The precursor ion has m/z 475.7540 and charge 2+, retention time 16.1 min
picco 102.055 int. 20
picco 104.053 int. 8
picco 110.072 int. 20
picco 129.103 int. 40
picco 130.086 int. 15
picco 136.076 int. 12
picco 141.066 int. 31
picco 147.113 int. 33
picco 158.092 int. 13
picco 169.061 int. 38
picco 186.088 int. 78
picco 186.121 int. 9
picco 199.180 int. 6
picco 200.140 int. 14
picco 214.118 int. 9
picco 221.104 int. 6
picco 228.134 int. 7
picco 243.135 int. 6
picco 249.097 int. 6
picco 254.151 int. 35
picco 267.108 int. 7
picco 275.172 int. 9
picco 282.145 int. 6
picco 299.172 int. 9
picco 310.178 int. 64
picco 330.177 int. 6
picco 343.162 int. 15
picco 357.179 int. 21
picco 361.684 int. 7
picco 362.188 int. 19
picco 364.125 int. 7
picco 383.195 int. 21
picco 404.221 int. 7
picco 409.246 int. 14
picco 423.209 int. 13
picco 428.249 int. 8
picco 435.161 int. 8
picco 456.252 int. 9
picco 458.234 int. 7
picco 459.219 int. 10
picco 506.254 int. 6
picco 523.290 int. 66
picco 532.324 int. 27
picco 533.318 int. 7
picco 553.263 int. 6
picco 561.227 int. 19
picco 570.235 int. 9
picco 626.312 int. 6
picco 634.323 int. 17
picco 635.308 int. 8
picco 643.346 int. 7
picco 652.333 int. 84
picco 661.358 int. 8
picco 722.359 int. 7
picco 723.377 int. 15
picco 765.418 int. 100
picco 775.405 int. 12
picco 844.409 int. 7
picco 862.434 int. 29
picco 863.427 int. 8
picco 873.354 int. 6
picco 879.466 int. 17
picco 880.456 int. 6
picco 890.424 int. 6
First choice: ANLENVYK, almost certain, 99%
Calculated monoisotopic mass: 949.4869 Da; Precursor error: +6.9 ppm; Matched intensity: 63%; Bond coverage: 7 of 7; Protein match: Glyceraldehyde-3-phosphate dehydrogenase (gap, Q6M0E6); Protein positions: 93-100; Precursor neutral mass: 949.493 Da
Peak annotations: 102.055 is Imm-E; 129.103 is y1-H2O; 130.086 is y1-NH3; 136.076 is Imm-Y; 147.113 is y1; 158.092 is a2; 169.061 is b2-NH3; 186.088 is b2; 200.140 is int(NL-CO); 214.118 is int(NV); 228.134 is int(NL); 243.135 is int(LE); 282.145 is b3-NH3; 299.172 is b3; 310.178 is y2; 343.162 is int(ENV); 357.179 is int(NLE); 409.246 is y3; 523.290 is y4; 634.323 is y5-H2O; 635.308 is y5-NH3; 652.333 is y5; 765.418 is y6; 862.434 is y7-NH3; 879.466 is y7

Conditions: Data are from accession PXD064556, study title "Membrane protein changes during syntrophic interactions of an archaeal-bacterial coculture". Species listed for the study: Nitratidesulfovibrio vulgaris str. Hildenborough and Methanococcus maripaludis S2. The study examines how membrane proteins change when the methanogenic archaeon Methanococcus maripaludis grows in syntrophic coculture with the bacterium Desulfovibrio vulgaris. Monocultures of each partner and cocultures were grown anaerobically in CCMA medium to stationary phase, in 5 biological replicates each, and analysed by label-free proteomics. Experimental condition: material: whole cells; medium: CCMA medium, anaerobic, 37 °C; time: stationary phase. The enzyme used for digestion was trypsin. MS2 spectra: HCD, acquired on Orbitrap Exploris 480.